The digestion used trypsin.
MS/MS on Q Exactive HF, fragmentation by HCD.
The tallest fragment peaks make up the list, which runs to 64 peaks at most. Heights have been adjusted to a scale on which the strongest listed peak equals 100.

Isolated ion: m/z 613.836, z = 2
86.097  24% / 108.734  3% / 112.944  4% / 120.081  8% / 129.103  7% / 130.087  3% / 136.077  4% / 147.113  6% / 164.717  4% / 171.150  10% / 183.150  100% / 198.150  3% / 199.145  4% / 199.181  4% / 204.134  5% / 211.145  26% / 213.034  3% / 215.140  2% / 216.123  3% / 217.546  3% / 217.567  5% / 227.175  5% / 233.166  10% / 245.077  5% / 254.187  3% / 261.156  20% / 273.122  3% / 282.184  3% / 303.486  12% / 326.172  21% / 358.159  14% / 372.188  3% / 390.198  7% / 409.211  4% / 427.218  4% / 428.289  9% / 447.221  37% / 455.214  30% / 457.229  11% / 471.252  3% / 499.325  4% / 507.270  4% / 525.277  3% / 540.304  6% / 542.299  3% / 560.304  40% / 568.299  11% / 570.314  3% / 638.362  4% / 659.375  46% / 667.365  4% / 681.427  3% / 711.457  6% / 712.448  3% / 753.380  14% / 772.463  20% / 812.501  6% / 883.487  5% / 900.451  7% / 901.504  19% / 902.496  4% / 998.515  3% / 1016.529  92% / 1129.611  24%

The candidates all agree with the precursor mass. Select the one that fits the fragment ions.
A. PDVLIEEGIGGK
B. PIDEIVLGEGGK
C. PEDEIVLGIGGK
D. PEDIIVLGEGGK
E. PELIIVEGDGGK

Candidate B, PIDEIVLGEGGK. Matches among the b and y ions: 6 for A, 16 for B, 4 for C, 12 for D and 4 for E.

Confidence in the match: 99%
Marked peaks:
86.097 immonium L/I
129.103 y1-18
130.087 y1-17
147.113 y1
183.150 a2
204.134 y2
211.145 b2
245.077 int DE
261.156 y3
326.172 b3
358.159 int IDE
372.188 y4-18
390.198 y4
427.218 a4
447.221 y5
455.214 b4
457.229 int DEIV
540.304 a5
542.299 y6-18
560.304 y6
568.299 b5
659.375 y7
667.365 b6
772.463 y8
883.487 y9-18
901.504 y9
998.515 y10-18
1016.529 y10
1129.611 y11